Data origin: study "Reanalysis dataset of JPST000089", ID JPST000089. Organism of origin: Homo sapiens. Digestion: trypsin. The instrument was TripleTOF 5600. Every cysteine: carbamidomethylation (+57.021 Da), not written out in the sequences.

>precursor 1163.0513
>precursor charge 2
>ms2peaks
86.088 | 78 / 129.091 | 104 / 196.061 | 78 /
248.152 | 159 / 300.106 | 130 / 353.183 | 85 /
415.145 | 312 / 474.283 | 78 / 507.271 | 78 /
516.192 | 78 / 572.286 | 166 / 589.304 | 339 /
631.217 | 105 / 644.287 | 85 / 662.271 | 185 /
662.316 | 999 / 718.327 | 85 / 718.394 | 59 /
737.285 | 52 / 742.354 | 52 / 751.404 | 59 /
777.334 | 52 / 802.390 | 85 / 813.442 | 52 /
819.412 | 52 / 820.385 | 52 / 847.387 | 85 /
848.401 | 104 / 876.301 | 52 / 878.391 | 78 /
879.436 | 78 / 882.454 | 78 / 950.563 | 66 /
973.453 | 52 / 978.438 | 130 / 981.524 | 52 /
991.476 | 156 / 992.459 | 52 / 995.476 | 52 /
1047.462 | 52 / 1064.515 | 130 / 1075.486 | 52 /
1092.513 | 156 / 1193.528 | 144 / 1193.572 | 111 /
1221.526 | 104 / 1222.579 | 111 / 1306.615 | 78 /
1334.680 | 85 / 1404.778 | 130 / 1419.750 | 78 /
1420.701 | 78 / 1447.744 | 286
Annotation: internal DPSD = 415.145, b4+ = 474.283, internal PSDDT = 516.192, b5-NH3+ = 572.286, b5+ = 589.304, y6-H2O+ = 644.287, y7+ = 777.334, b7+ = 847.387, y8+ = 878.391, y9-H2O+ = 973.453, b8+ = 978.438, y9+ = 991.476, y18-H2O++ = 1047.462, a10+ = 1193.528, b10+ = 1221.526
Matches:
  RGLFDEEMNEILTDPSDDTK | 90%
PTMs: none | Formula: C97H153N25O39S | Calculated monoisotopic mass: 2324.0478 Da | Error: +17.3 ppm | Share of listed intensity explained: 30% | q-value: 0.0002 | Protein match: Plectin (PLEC, Q15149) | Position in protein: 4206-4225 | Measured neutral mass: 2324.088 Da | Order taken from the database: R1-F4, N9-E10, D14-K20